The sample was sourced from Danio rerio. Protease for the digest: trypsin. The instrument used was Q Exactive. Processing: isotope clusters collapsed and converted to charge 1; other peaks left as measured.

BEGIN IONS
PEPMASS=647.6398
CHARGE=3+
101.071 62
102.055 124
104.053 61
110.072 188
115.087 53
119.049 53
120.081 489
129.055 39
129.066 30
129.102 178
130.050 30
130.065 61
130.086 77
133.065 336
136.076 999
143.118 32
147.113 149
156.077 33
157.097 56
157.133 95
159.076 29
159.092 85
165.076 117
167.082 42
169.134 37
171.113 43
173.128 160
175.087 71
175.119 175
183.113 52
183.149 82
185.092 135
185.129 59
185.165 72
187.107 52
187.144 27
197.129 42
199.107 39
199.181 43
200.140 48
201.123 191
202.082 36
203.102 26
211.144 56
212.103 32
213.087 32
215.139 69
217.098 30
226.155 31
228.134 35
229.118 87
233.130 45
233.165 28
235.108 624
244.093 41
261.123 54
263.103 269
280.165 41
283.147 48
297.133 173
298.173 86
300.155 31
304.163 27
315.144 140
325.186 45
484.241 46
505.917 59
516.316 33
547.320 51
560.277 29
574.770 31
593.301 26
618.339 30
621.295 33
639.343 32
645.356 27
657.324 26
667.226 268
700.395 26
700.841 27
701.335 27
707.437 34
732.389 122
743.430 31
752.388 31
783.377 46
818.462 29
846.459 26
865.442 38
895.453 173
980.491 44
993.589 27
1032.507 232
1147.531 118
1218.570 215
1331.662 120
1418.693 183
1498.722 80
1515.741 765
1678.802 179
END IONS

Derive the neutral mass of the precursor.
(m/z − 1.00728) × 3 = 1939.898 Da.

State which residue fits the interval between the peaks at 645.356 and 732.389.
Taking the difference yields 87.033, in agreement with serine (S), residue mass 87.032.

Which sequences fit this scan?
DFYPSIADHYSEVLER (very high, 99%)

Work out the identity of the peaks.
102.055 -> immonium E; 110.072 -> immonium H; 120.081 -> immonium F; 136.076 -> immonium Y; 157.097 -> internal PS-28; 157.133 -> internal IA-28; 167.082 -> internal PS-18; 173.128 -> internal SI-28; 175.119 -> y1; 183.113 -> internal SI-18; 185.092 -> internal PS; 185.129 -> internal IA; 201.123 -> internal SI; 229.118 -> internal EV; 233.130 -> internal YP-28; 235.108 -> a2; 261.123 -> internal YP; 263.103 -> b2; 300.155 -> internal IAD; 304.163 -> y2; 484.241 -> internal PSIAD; 505.917 -> y13^3+; 516.316 -> y4; 560.277 -> y14^3+; 621.295 -> internal PSIADH; 645.356 -> y5; 657.324 -> y11-18^2+; 700.841 -> y12-18^2+; 701.335 -> y12-17^2+; 732.389 -> y6; 895.453 -> y7; 1032.507 -> y8; 1147.531 -> y9; 1218.570 -> y10; 1331.662 -> y11; 1418.693 -> y12; 1498.722 -> y13-17; 1515.741 -> y13; 1678.802 -> y14